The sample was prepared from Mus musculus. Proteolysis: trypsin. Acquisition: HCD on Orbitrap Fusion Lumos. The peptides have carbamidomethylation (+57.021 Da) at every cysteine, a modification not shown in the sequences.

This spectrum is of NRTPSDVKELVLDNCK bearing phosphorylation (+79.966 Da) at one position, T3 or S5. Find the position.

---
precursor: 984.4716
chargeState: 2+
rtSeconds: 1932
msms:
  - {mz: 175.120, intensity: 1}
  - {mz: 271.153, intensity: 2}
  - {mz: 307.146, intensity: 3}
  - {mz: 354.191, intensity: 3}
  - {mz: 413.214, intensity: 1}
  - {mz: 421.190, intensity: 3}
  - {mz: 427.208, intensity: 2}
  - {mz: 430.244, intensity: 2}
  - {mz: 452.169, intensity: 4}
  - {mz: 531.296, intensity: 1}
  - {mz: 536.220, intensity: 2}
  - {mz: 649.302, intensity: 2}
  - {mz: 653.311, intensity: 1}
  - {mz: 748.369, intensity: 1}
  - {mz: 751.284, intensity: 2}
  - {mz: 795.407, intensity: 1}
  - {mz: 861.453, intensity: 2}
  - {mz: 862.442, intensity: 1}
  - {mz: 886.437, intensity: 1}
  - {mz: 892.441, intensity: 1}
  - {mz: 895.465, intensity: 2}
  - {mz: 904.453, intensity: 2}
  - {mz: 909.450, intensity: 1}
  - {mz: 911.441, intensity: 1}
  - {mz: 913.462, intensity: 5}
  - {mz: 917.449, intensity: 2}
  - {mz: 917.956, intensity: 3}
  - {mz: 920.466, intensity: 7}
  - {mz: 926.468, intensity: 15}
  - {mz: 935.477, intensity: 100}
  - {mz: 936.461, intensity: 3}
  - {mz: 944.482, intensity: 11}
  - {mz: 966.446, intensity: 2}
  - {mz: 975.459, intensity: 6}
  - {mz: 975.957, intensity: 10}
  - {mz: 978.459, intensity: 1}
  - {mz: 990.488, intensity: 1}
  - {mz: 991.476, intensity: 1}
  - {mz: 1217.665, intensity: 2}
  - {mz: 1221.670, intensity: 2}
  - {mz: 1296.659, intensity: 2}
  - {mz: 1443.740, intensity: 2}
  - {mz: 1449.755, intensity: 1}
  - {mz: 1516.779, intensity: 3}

Looking at b3 at 452.169 and y13 at 1516.779, the match is with T3, not with S5. NRT[Phospho]PSDVKELVLDNCK, with T3 as the site.

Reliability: 99%
Interpreted peaks:
ion	m/z
y2	307.146
y3	421.190
y4	536.220
y5	649.302
y6	748.369
y7	861.453
y10	1217.665
y13	1516.779
b2	271.153
b3	452.169
b6	751.284
b3-H3PO4	354.191
b6-H3PO4	653.311
b11-H3PO4	1221.670
parent-H3PO4^2	935.477
parent-H2O^2	975.459
parent-NH3^2	975.957